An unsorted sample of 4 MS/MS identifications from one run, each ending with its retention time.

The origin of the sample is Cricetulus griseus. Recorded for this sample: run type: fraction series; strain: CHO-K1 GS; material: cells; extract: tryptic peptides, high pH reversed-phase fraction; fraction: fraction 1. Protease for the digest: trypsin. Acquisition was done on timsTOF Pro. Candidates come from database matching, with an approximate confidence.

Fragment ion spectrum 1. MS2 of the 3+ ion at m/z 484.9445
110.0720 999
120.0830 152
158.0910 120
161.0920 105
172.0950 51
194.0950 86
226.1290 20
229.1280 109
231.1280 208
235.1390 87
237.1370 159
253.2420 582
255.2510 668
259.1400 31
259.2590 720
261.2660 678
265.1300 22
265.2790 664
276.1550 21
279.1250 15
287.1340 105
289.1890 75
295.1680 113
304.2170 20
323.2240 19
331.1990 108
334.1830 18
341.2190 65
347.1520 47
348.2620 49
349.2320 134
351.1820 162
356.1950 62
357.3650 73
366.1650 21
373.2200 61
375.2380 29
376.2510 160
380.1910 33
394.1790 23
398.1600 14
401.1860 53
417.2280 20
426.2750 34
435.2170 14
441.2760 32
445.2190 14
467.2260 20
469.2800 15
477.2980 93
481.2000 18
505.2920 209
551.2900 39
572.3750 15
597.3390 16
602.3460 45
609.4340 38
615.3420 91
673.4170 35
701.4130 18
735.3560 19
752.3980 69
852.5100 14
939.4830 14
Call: (+304.21)-AEPVHELPTR
Probability: 99%
Identified fragments:
110.0720 → Imm-H
158.0910 → y1-NH3
235.1390 → y4-NH3(2+)
259.1400 → y2-NH3
356.1950 → y3-NH3
373.2200 → y3
376.2510 → b1
380.1910 → int. HEL
417.2280 → y7-H2O(2+)
469.2800 → y4-NH3
477.2980 → a2
505.2920 → b2
597.3390 → y5-H2O
602.3460 → b3
615.3420 → y5
673.4170 → a4
701.4130 → b4
752.3980 → y6
Eluted at 57.5 min

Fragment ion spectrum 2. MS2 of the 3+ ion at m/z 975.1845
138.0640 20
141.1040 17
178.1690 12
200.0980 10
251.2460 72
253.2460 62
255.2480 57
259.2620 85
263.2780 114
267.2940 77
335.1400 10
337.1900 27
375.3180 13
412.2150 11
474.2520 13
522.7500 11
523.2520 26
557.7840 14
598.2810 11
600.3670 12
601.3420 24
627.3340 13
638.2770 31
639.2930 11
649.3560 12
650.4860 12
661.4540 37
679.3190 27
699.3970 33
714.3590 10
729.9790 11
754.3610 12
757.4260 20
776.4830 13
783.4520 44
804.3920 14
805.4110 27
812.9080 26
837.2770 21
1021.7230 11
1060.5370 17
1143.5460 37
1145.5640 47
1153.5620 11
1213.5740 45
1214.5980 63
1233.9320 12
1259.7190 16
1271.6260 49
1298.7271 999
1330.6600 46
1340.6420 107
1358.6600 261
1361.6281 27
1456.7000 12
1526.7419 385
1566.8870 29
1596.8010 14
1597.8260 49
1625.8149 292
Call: (+304.21)-SHVEDGDVAGSPAVPPAEQDPIK(+304.21)
Probability: 99%
Identified fragments:
522.7500 → b7(2+)
523.2520 → int. PPAEQ
600.3670 → a3
601.3420 → y8(2+)
638.2770 → int. PPAEQD
661.4540 → y3
699.3970 → y10(2+)
757.4260 → b4
776.4830 → y4
783.4520 → y12(2+)
804.3920 → b14-H2O(2+)
1143.5460 → b8
1214.5980 → b9
1271.6260 → b10
1298.7271 → y9
1330.6600 → a11
1340.6420 → b11-H2O
1358.6600 → b11
1526.7419 → b13
1597.8260 → a14
1625.8149 → b14
Eluted at 92.2 min

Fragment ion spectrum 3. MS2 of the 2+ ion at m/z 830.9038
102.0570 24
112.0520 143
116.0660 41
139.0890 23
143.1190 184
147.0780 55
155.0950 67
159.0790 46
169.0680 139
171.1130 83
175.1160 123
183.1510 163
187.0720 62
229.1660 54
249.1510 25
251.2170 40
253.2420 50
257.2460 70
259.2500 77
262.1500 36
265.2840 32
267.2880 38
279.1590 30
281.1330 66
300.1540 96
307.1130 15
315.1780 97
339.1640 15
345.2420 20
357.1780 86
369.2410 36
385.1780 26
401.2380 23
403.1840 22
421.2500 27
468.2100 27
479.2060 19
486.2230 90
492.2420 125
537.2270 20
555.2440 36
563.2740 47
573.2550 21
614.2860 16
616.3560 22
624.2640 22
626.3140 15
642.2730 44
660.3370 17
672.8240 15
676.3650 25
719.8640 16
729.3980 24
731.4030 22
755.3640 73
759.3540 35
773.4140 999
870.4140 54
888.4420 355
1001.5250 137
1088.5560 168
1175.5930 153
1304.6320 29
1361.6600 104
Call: (+42.01)-SGLGESSLDPLATESR
Probability: 99%
Identified fragments:
143.1190 → int. GL-CO
159.0790 → a2
171.1130 → int. GL
175.1160 → y1
187.0720 → b2
262.1500 → y2
300.1540 → b3
339.1640 → b4-H2O
357.1780 → b4
403.1840 → int. SSLD
468.2100 → b5-H2O
486.2230 → b5
492.2420 → y4
555.2440 → b6-H2O
563.2740 → y5
573.2550 → b6
642.2730 → b7-H2O
672.8240 → y13-NH3(2+)
676.3650 → y6
755.3640 → b8-H2O
773.4140 → y7
888.4420 → y8
1001.5250 → y9
1088.5560 → y10
1175.5930 → y11
1304.6320 → y12
1361.6600 → y13
Eluted at 119.9 min

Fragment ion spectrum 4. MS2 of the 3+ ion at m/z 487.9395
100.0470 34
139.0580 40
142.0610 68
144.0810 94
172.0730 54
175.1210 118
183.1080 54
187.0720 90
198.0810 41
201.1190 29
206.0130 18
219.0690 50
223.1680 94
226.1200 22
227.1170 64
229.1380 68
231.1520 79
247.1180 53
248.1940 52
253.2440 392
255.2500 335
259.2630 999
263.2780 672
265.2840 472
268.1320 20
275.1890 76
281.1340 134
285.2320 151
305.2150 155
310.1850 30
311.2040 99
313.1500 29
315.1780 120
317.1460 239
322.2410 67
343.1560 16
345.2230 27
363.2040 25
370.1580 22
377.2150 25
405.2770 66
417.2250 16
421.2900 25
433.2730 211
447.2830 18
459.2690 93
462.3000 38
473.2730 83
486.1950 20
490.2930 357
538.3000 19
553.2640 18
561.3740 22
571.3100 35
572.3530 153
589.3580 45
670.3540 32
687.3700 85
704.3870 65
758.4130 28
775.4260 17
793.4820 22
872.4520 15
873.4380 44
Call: (+304.21)-QGVDADINGLR
Probability: 99%
Identified fragments:
175.1210 → y1
305.2150 → whole tag
345.2230 → y3
405.2770 → a1
433.2730 → b1
459.2690 → y4
462.3000 → a2
473.2730 → b2-NH3
490.2930 → b2
561.3740 → a3
572.3530 → y5
589.3580 → b3
670.3540 → y6-NH3
687.3700 → y6
704.3870 → b4
758.4130 → y7
775.4260 → b5
872.4520 → b6-H2O
873.4380 → y8
Eluted at 82.0 min